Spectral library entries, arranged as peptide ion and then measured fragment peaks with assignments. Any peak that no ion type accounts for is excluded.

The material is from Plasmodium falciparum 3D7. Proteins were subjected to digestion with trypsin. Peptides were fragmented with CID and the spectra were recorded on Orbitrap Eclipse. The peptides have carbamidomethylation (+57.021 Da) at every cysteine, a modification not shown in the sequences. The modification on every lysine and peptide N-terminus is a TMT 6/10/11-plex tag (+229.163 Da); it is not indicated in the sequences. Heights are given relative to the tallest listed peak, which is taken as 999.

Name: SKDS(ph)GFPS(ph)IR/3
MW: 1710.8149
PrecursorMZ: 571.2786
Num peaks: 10
288.203 223 y2
395.248 999 b3++
429.759 669 b4-H3PO4++
454.278 529 y4-H3PO4
552.255 170 y4
580.792 907 b6++
658.368 400 y6-H3PO4
663.829 671 b8-H3PO4++
720.370 320 b9-H3PO4++
825.366 230 y7-H3PO4
Est. probability: 98%

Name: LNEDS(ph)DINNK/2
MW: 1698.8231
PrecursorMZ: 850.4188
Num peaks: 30
343.255 97 b1
376.276 131 y1
457.298 126 b2
490.319 126 y2
558.346 55 a3
586.341 217 b3
604.360 247 y3
699.435 55 y4-H2O
700.420 62 y4-NH3
701.368 808 b4
717.447 999 y4
770.390 245 b5-H3PO4
832.474 256 y5
841.415 133 parent-H2O++
885.416 746 b6-H3PO4
901.495 465 y6-H3PO4
983.393 299 b6
998.503 138 b7-H3PO4
999.475 333 y6
1016.522 263 y7-H3PO4
1096.479 102 b7
1112.543 121 b8-H3PO4
1114.501 57 y7
1145.565 98 y8-H3PO4
1210.523 74 b8
1225.536 64 y8-H2O
1226.587 117 b9-H3PO4
1259.609 294 y9-H3PO4
1324.563 72 b9
1357.586 81 y9
Est. probability: 99%

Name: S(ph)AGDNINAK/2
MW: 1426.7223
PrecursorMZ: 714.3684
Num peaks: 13
230.170 525 intact tag
370.229 134 b2-H3PO4
376.276 918 y1
397.169 158 b1
447.314 287 y2
542.278 768 b4-H3PO4
561.356 461 y3
640.255 643 b4
674.441 142 y4
754.299 128 b5
769.405 121 b6-H3PO4
788.484 999 y5
960.539 117 y7
Est. probability: 99%